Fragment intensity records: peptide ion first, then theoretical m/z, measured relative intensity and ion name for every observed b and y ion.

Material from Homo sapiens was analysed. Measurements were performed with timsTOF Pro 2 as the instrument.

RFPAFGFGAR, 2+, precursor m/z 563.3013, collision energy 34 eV
303.178;7280 <y3>
304.177;5439 <b2>
507.267;6142 <y5>
619.335;2632 <b5>
654.336;5615 <y6>
676.357;5527 <b6>
725.373;5527 <y7>
822.426;6752 <y8>
823.425;2807 <b7>
880.446;4472 <b8>
951.484;3420 <b9>
969.494;9999 <y9>

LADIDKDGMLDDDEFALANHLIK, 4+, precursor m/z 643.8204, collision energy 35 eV
300.155;6249 <b3>
373.281;6762 <y3>
404.756;8383 <y7++>
440.274;5512 <y8++>
510.340;1544 <y4>
578.330;6913 <y10++>
624.383;4265 <y5>
695.420;9262 <y6>
709.311;2573 <b13++>
808.504;5512 <y7>
828.410;3088 <b8>
847.367;4118 <b15++>
879.541;9853 <y8>
939.427;3235 <b17++>
958.957;9999 <y17++>
959.450;7280 <b9>
1026.609;3015 <y9>
1072.534;3088 <b10>
1155.652;3088 <y10>
1546.658;735 <b14>

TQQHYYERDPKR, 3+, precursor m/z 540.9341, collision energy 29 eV
230.114;6376 <b2>
336.201;9999 <y5++>
400.267;4882 <y3>
563.786;8974 <y8++>
611.268;5195 <b9++>
632.315;9999 <y9++>
696.344;8188 <y10++>
1221.528;787 <b9>

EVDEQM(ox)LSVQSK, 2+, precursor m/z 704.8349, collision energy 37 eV
229.118;1575 <b2>
234.145;2107 <y2>
344.145;1618 <b3>
362.203;5385 <y3>
461.272;6850 <y4>
473.188;2062 <b4>
548.304;9999 <y5>
601.246;1597 <b5>
661.388;9975 <y6>
748.282;2284 <b6>
808.423;5829 <y7>
861.366;1752 <b7>
936.482;5366 <y8>
948.398;1352 <b8>
1047.466;1684 <b9>
1065.525;1885 <y9>
1175.525;1485 <b10>
1180.551;5341 <y10>
1262.557;887 <b11>

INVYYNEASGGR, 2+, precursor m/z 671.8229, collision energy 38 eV
327.203;4018 <b3>
447.231;3928 <y5>
853.380;6694 <y8>
896.415;5087 <b7>
1016.443;7143 <y9>
1115.512;9999 <y10>
1229.555;893 <y11>

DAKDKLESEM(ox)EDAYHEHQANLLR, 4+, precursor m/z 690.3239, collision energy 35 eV
400.711;7680 <b7++>
426.246;8676 <y7++>
430.193;4238 <b4>
508.748;6889 <b9++>
515.330;3376 <y4>
558.288;6357 <b5>
559.297;4504 <y9++>
582.266;9999 <b10++>
586.367;2846 <y5>
640.828;7548 <y10++>
646.787;6425 <b11++>
676.347;5429 <y11++>
704.301;3444 <b12++>
714.426;5961 <y6>
733.860;5961 <y12++>
739.819;3510 <b13++>
798.382;3708 <y13++>
800.415;1920 <b7>
851.485;5893 <y7>
887.447;3840 <b8>
979.937;5893 <y16++>
980.527;7021 <y8>
1016.490;1324 <b9>
1280.649;662 <y10>
1466.714;4172 <y12>
1478.631;5629 <b13>

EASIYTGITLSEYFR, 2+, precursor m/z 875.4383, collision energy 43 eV
201.087;4855 <b2>
288.119;4643 <b3>
401.203;5644 <b4>
485.251;9999 <y3>
564.266;4072 <b5>
614.293;4929 <y4>
665.314;4284 <b6>
701.325;5712 <y5>
722.336;3215 <b7>
814.409;3857 <y6>
835.420;5214 <b8>
915.457;6572 <y7>
1028.541;1285 <y8>
1049.551;3000 <b10>
1085.563;8930 <y9>
1186.610;6069 <y10>
1265.626;1643 <b12>
1349.674;4570 <y11>
1462.758;1857 <y12>

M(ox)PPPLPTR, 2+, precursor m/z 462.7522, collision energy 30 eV
245.095;5624 <b2>
342.148;3125 <b3>
373.219;5390 <y3>
439.201;4609 <b4>
486.303;8280 <y4>
583.356;9999 <y5>
649.338;3828 <b6>
680.409;7734 <y6>
777.462;3828 <y7>